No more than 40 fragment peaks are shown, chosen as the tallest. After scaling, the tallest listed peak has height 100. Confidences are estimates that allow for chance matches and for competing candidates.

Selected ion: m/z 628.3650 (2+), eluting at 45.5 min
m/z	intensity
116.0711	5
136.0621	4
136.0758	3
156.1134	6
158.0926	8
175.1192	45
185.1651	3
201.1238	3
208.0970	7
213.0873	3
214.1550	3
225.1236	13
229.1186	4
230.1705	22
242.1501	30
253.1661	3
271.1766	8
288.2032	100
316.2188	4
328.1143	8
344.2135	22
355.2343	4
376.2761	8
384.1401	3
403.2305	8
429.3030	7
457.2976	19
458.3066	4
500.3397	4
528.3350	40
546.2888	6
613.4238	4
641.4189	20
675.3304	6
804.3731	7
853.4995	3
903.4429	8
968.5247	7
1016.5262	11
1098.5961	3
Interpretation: (tmt)-NLALPDDIR
Estimated confidence: confident
Modifications: a TMT 6/10/11-plex tag on the N-terminus; Elemental formula: C52[13C]4H95N14[15N]O17; Theoretical neutral mass: 1254.7135 Da; Error: +1.6 ppm; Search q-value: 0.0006; Protein match: Unconventional myosin-X (Myo10, F8VQB6); Protein positions: 692-700; Neutral mass: 1254.715 Da
Assignments:
ion	m/z
y1	175.1192
y2	288.2032
y3	403.2305
b1	344.2135
b2	457.2976
b3	528.3350
b4	641.4189
b6	853.4995
b7	968.5247
y1-NH3	158.0926
y2-NH3	271.1766
a1	316.2188
a2	429.3030
a3	500.3397
a4	613.4238
int DI-CO	201.1238
int PD	213.0873
int DI	229.1186
int PDD	328.1143
tag ion	230.1705

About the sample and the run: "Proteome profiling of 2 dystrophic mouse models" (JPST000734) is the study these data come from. The sample analysed here came from Mus musculus. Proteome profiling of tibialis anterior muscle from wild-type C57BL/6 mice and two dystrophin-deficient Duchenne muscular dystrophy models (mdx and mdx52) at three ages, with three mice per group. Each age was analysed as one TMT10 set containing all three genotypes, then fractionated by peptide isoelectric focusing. Sample conditions: strain: C57BL/6 background; material: tibialis anterior muscle; health: mixed: healthy and Duchenne muscular dystrophy models; multiplexed genotypes: wild type, mdx, mdx52 (3 mice each); fraction: IEF fraction 27. For digestion, trypsin was used. Mass spectrometer: Q Exactive. Fragmentation method: HCD.